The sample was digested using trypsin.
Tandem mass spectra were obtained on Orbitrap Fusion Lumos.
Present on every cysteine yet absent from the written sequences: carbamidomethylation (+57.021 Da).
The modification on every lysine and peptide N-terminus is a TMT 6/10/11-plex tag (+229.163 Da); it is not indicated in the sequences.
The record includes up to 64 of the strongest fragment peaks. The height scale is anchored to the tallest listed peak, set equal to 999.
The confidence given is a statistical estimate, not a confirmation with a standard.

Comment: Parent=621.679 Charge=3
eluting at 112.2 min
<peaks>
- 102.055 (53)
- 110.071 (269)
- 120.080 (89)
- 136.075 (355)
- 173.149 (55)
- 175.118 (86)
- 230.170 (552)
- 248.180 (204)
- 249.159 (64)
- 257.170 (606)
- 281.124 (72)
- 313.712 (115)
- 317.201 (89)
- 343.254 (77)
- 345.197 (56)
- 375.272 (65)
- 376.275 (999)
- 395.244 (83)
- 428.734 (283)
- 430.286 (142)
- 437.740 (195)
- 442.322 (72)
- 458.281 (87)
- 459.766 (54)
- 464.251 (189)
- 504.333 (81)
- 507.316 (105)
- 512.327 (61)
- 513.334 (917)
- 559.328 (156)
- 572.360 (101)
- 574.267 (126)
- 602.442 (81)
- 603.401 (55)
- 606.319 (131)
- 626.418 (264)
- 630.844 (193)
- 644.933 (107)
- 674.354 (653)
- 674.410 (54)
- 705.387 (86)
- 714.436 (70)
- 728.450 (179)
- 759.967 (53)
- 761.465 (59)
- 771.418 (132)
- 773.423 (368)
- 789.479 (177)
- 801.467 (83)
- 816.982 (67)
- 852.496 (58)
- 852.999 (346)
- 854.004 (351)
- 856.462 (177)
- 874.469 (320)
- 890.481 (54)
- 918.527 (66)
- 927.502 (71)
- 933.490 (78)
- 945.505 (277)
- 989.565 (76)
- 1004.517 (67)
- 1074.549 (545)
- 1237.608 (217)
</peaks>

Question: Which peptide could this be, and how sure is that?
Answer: SLEDVTAEYIHK
Match probability: 99%
Other contenders: n/a

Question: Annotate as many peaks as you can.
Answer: 102.055: E immonium, 110.071: H immonium, 136.075: Y immonium, 230.170: intact tag, 257.170: y2 2+, 313.712: y3 2+, 317.201: b1, 376.275: y1, 395.244: y4 2+, 430.286: b2, 459.766: y5 2+, 513.334: y2, 559.328: b3, 626.418: y3, 674.354: b4, 773.423: b5, 789.479: y4, 856.462: b6-H2O, 874.469: b6, 918.527: y5, 927.502: b7-H2O, 945.505: b7, 989.565: y6, 1074.549: b8, 1237.608: b9

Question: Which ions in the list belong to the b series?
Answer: b1, b2, b3, b4, b5, b6, b7, b8 and b9.

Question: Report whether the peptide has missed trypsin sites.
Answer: No site was missed.